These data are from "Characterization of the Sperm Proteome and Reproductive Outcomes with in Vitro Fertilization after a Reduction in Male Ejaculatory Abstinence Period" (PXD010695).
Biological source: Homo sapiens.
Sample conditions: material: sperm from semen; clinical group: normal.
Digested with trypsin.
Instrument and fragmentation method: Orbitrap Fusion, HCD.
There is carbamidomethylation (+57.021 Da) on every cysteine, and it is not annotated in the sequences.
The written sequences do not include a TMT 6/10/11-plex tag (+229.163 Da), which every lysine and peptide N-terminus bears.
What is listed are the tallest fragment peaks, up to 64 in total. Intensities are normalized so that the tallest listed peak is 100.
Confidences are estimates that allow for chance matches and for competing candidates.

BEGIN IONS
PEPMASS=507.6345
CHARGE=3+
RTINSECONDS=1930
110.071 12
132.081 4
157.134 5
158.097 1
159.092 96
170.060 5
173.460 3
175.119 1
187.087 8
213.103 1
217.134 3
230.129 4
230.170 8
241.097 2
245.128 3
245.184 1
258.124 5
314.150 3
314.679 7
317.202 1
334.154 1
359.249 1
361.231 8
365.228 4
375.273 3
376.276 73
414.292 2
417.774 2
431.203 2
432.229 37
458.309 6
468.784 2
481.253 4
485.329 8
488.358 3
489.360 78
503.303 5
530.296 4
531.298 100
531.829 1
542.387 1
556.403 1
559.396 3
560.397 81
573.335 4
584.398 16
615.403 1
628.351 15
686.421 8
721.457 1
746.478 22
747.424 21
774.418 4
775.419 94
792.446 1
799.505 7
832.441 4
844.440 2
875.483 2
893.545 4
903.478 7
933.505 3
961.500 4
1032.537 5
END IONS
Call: SDVPFWAIK 99%
Formula: C68[13C]8H115N13[15N]2O17 | Explained intensity: 81% | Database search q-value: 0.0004 | From protein: Cathepsin F (CTSF, Q9UBX1) | Protein positions: 442-450
Annotated peaks: b3 at 531.298; immonium W at 159.092; b5 at 775.419; y3 at 560.397; y2 at 489.360; y1 at 376.276; b2 at 432.229; y4 at 746.478; a5 at 747.424; b4 at 628.351; cleaved tag at 230.170; a3 at 503.303; WA internal at 258.124; b7 at 1032.537; y4-17^2 at 365.228; b6 at 961.500; WA-28 internal at 230.129; y5 at 893.545; PF-28 internal at 217.134; PF internal at 245.128; a6 at 933.505; b1 at 317.202; y2^2 at 245.184; y3-18 at 542.387; FW internal at 334.154; y1-17 at 359.249
Probable second peptide in the scan: ALAVHLLDLGLR/3 at m/z 507.32, with y1 at 175.119; b2 at 414.292; y4 at 458.309; b3 at 485.329; y5 at 573.335; b4 at 584.398; y6 at 686.421; b5 at 721.457; y7 at 799.505